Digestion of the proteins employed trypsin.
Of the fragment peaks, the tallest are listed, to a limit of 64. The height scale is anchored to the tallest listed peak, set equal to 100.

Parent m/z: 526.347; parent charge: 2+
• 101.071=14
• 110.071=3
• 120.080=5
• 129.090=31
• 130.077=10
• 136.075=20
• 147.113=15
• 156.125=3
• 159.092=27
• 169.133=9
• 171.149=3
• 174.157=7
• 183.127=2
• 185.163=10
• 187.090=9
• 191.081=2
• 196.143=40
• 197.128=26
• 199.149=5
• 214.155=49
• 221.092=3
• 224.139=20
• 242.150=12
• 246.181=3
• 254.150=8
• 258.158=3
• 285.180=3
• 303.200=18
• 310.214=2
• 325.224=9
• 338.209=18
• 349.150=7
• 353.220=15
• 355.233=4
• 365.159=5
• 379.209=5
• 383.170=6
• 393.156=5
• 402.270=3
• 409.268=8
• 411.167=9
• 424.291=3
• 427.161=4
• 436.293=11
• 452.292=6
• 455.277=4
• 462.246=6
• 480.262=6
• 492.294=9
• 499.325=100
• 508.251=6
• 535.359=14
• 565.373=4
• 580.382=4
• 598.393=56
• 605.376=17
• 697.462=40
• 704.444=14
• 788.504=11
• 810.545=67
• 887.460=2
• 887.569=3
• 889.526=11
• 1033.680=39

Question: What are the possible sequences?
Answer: QILVVPVGVK
Match probability: 0.99

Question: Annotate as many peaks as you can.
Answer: 147.113: y1+, 246.181: y2+, 303.200: y3+, 402.270: y4+, 499.325: y5+, 598.393: y6+, 697.462: y7+, 810.545: y8+, 242.150: b2+, 355.233: b3+, 224.139: b2-H2O+, 338.209: b3-NH3+, 436.293: b4-H2O+, 535.359: b5-H2O+, 788.504: b8-H2O+, 887.569: b9-H2O+, 101.071: a1+, 214.155: a2+, 169.133: int(VP-CO), 197.128: int(VP), 254.150: int(PVG), 353.220: int(VPVG)

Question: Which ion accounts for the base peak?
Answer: Identity of m/z 499.325: y5+ - the last 5 residues (PVGVK), charge 1+.

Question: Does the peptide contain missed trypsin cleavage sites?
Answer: The peptide contains none.